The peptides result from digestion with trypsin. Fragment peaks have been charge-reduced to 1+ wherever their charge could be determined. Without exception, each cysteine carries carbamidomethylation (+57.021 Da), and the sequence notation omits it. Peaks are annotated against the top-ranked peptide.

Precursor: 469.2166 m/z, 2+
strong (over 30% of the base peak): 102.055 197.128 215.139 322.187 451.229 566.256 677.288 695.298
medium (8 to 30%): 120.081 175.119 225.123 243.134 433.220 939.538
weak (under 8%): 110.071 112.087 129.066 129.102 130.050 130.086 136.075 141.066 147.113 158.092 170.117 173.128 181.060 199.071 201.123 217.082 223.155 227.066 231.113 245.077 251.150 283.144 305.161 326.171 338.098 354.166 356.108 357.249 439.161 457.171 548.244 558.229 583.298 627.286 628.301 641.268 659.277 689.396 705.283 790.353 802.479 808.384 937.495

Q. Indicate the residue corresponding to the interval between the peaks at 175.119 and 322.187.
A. The observed gap, 147.068, agrees with the residue mass of phenylalanine (F), 147.068.

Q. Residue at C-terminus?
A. Arginine, R.

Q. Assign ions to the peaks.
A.
y1+ +R: 175.119
y2+ +F: 322.187
y3+ +E: 451.229
y4+ +D: 566.256
y5+ +E: 695.298
y6+ +L: 808.384
b2+ +EL: 243.134
y1-NH3+: 158.092
y2-NH3+: 305.161
y3-H2O+: 433.220
y4-H2O+: 548.244
y5-H2O+: 677.288
b2-H2O+: 225.123
b3-H2O+: 354.166
a1+: 102.055
a2+: 215.139
int(ED-CO): 217.082
int(ED-H2O): 227.066
int(ED): 245.077
immonium R-NH3: 112.087
immonium F: 120.081

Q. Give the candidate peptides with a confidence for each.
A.
- ELEDEFR, 0.99

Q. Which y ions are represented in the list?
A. y1, y2, y3, y4, y5 and y6.

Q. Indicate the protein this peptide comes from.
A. Serine/arginine-rich splicing factor RSZ22A-like (LOC104217353, A0A1U7VU04, Nicotiana sylvestris), residues 66 to 72; the same sequence is also encoded elsewhere (other genes: 3).

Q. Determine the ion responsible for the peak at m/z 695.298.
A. The m/z 695.298 peak is y5+, meaning the last 5 residues (EDEFR), charge 1+.